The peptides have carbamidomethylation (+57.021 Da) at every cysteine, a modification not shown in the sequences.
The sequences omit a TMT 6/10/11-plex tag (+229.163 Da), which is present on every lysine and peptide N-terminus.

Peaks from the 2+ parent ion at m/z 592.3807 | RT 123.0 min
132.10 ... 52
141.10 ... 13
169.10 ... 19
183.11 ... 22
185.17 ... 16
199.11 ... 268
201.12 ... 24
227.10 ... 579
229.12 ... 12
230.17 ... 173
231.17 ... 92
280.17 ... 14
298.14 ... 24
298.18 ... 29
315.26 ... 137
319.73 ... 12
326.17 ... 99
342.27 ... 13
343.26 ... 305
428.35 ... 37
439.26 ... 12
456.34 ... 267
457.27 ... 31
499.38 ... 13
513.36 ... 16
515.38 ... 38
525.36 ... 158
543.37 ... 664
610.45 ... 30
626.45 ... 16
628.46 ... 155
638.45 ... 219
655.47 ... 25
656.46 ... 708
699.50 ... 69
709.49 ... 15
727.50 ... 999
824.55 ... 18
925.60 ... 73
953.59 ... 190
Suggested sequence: IISLAPEVI
Probability correct: 0.99
Elemental formula: C53[13C]4H99N10[15N]O15; Calculated monoisotopic mass: 1182.7427 Da; Error: +3.5 ppm; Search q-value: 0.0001; Species: Desulfitobacterium hafniense; Residues whose order the peaks leave open: none
Assigned peaks: 132.10 y1+; 141.10 int AP-CO; 169.10 int AP; 183.11 int IS-H2O; 199.11 int PE-CO; 201.12 int IS; 227.10 int PE; 229.12 int EV; 230.17 intact tag; 231.17 y2+; 298.14 int APE; 315.26 a1+; 326.17 int PEV; 343.26 b1+; 428.35 a2+; 439.26 y4-H2O+; 456.34 b2+; 457.27 y4+; 515.38 a3+; 525.36 b3-H2O+; 543.37 b3+; 628.46 a4+; 638.45 b4-H2O+; 656.46 b4+; 699.50 a5+; 709.49 b5-H2O+; 727.50 b5+; 824.55 b6+; 925.60 a7+; 953.59 b7+

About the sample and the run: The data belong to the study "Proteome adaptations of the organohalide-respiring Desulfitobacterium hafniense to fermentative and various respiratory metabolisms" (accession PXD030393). Biological source: Desulfitobacterium hafniense DCB-2. Enzymatic digestion was performed using trypsin. How were the spectra acquired? On Orbitrap Fusion Lumos, using HCD.